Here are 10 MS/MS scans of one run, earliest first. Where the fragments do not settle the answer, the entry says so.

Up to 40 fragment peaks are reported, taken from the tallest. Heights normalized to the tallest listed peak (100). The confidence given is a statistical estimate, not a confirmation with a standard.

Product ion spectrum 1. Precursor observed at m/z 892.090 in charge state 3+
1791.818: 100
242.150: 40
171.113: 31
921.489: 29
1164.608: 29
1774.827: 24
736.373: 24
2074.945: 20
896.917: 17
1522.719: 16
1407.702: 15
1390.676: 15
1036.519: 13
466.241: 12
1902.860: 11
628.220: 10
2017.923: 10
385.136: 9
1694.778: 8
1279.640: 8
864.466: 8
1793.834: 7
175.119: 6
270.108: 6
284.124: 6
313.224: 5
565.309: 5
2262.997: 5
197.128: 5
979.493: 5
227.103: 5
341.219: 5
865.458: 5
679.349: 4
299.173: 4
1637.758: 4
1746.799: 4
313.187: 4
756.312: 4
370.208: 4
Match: AVAVAGMGPEPGDDQDKDK[Carbamidomethyl]GNVYQR
Chance of being right: 50%
Close rivals: AVAVAGMGPEPGDDQDK[Carbamidomethyl]DKGNVYQR (20%); anything else (30%)
The fragments leave the site open.
Marked peaks (best match): 175.119 is y1, 466.241 is y3, 565.309 is y4, 679.349 is y5, 736.373 is y6, 921.489 is y7, 1036.519 is y8, 1164.608 is y9, 1279.640 is y10, 1407.702 is y11, 1522.719 is y12, 1637.758 is y13, 1694.778 is y14, 1791.818 is y15, 2017.923 is y17, 2074.945 is y18, 2262.997 is y20, 171.113 is b2, 242.150 is b3, 341.219 is b4, 1390.676 is y11-17, 1902.860 is y16-18, 313.224 is a4, 227.103 is int(PE), 270.108 is int(PGD), 284.124 is int(GPE), 299.173 is int(AVAG), 385.136 is int(PGDD), 628.220 is int(PGDDQD)

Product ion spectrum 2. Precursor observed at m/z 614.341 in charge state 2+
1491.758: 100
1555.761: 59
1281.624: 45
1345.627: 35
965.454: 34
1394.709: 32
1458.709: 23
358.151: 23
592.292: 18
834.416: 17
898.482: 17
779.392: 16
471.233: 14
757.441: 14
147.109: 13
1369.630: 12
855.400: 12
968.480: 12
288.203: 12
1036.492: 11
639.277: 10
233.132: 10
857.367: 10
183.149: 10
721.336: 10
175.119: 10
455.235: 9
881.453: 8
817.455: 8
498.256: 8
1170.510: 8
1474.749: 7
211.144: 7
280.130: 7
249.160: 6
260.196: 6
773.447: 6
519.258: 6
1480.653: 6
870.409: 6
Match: YH[Carbamidomethyl]LPESAIIK
Chance of being right: 25%
Close rivals: [Carbamidomethyl]-YHLPESAIIK (15%); anything else (60%)
The fragments leave the site open.
Marked peaks (best match): 260.196 is y2, 757.441 is y7, 358.151 is b2, 471.233 is b3, 855.400 is b7, 968.480 is b8

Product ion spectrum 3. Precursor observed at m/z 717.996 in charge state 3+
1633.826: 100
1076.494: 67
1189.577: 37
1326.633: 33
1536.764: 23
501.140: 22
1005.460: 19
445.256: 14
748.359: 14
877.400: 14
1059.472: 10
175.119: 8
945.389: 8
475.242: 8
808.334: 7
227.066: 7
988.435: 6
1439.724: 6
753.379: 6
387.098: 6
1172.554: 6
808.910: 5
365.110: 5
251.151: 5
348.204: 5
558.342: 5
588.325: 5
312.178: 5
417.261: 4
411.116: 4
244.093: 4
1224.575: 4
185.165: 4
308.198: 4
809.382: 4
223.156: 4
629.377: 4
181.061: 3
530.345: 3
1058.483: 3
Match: QDC[Carbamidomethyl]DPPLHIAQEC[Carbamidomethyl]LYHR
Chance of being right: 75%
Close rivals: anything else (25%)
Marked peaks: 175.119 is y1, 312.178 is y2, 475.242 is y3, 588.325 is y4, 748.359 is y5, 877.400 is y6, 1005.460 is y7, 1189.577 is y9, 1326.633 is y10, 1439.724 is y11, 1536.764 is y12, 1633.826 is y13, 244.093 is b2, 1076.494 is b9, 988.435 is y7-17, 1172.554 is y9-17, 808.910 is y13-17^2, 227.066 is b2-17, 387.098 is b3-17, 501.140 is b4-18, 808.334 is b7-18, 945.389 is b8-18, 1058.483 is b9-18, 223.156 is int(LH-28), 251.151 is int(LH), 308.198 is int(PPL), 348.204 is int(PLH), 445.256 is int(PPLH), 558.342 is int(PPLHI), 629.377 is int(PPLHIA)

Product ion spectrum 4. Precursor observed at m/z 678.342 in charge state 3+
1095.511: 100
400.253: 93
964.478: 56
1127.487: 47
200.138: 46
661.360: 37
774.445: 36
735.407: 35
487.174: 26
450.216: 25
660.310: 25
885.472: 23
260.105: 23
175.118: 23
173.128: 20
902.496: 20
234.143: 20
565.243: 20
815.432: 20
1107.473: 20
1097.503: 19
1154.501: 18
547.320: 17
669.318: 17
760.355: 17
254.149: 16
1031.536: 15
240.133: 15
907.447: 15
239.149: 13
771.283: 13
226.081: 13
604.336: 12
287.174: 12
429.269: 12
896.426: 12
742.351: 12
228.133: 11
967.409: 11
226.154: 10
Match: N[Deamidated]QQKPYNQEQLNFPGVK
Chance of being right: 30%
Close rivals: NQQ[Deamidated]KPYNQEQLNFPGVK (25%); NQQKPYN[Deamidated]QEQLNFPGVK (10%); NQ[Deamidated]QKPYNQEQLNFPGVK (5%); anything else (30%)
The fragments leave the site open.
Marked peaks (best match): 400.253 is y4, 547.320 is y5, 661.360 is y6, 774.445 is y7, 902.496 is y8, 1031.536 is y9, 760.355 is b6, 885.472 is y8-17, 226.081 is b2-18, 742.351 is b6-18, 254.149 is int(PGV)

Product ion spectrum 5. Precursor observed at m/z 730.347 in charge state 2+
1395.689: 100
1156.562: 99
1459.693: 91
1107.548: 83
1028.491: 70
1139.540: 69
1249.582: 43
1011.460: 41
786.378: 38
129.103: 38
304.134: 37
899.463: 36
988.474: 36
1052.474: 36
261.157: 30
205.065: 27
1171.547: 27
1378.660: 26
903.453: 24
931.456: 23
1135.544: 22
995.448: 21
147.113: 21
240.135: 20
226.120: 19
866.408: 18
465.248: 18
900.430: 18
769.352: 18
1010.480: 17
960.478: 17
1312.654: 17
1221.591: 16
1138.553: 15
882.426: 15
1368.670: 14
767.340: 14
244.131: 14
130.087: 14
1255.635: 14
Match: unidentified

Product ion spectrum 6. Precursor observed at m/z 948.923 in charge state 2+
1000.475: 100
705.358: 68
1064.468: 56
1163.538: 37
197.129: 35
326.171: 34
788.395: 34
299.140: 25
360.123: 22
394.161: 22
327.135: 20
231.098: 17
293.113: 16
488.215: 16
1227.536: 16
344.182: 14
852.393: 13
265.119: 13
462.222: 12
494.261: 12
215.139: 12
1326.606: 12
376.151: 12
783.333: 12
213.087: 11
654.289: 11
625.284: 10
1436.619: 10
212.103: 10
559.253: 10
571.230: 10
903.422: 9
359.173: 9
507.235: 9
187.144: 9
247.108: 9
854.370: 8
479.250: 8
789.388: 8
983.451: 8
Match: no reliable match

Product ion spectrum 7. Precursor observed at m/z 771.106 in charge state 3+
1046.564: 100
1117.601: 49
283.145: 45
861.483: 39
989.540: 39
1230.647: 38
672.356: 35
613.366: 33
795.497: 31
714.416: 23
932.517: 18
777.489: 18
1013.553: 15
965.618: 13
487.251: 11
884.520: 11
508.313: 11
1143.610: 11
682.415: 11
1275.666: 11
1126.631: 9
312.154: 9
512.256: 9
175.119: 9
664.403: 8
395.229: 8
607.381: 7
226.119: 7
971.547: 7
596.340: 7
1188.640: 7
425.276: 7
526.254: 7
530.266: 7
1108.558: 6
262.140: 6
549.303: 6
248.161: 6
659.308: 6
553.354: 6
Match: unassigned

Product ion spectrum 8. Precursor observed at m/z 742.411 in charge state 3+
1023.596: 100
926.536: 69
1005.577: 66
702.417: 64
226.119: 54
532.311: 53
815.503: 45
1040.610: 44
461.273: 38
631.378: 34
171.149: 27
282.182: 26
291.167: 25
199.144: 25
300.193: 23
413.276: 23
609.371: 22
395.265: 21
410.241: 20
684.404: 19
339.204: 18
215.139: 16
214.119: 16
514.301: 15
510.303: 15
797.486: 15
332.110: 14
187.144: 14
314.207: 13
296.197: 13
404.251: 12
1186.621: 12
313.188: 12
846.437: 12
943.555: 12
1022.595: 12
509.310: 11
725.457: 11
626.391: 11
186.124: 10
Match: none found

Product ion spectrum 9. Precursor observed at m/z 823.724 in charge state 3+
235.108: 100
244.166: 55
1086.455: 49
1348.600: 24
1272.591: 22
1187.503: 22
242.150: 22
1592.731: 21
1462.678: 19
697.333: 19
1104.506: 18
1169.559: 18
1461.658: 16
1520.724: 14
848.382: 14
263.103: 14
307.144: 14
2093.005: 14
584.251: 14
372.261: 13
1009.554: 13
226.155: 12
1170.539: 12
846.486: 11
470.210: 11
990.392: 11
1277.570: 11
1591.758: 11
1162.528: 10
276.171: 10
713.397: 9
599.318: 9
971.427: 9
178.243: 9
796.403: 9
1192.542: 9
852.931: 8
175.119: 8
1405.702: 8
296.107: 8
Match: DFNGSLMLADTLC[Carbamidomethyl]YAQQFKPK + a sodium ion in place of a proton (+21.982 Da) (site open)
Chance of being right: 90%
Close rivals: -
Marked peaks: 244.166 is y2, 372.261 is y3, 846.486 is y7, 1009.554 is y8, 1520.724 is y12, 1591.758 is y13, 852.931 is y14^2, 2093.005 is y18, 263.103 is b2, 1086.455 is b10, 1187.503 is b11, 226.155 is y2-18, 1104.506 is b19-18^2, 235.108 is a2, 276.171 is int(FK)

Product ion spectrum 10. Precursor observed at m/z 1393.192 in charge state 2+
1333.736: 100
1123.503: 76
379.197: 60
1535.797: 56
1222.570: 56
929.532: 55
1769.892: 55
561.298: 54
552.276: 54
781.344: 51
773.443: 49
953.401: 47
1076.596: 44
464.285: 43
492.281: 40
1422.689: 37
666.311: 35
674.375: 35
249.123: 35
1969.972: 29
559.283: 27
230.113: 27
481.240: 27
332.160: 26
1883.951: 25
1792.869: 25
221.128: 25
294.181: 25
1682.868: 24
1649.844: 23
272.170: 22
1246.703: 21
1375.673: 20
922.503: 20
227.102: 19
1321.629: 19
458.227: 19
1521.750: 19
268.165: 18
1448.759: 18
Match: TFTQLDPAYNLVTVVGLGDN[Deamidated]NAGYNK
Chance of being right: 55%
Close rivals: TFTQLDPAYNLVTVVGLGDNN[Deamidated]AGYNK (35%)
The fragments leave the site open.
Marked peaks (best match): 481.240 is y4, 552.276 is y5, 666.311 is y6, 781.344 is y7, 953.401 is y9, 1123.503 is y11, 1222.570 is y12, 1321.629 is y13, 1422.689 is y14, 1521.750 is y15, 249.123 is b2, 332.160 is b3-18, 221.128 is a2, 458.227 is int(TQLD), 559.283 is int(PAYNL)

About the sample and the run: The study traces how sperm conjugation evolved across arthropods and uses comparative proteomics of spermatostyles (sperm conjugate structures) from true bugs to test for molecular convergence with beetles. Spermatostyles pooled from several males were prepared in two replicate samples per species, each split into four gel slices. Sample conditions: organism: Cuerna striata; material: spermatostyles (pooled from several males); extract: SDS-PAGE gel slice, in-gel tryptic digest; fraction: gel slice 3. Enzyme used for proteolysis: trypsin. Measurements were performed with Orbitrap Fusion Lumos as the instrument.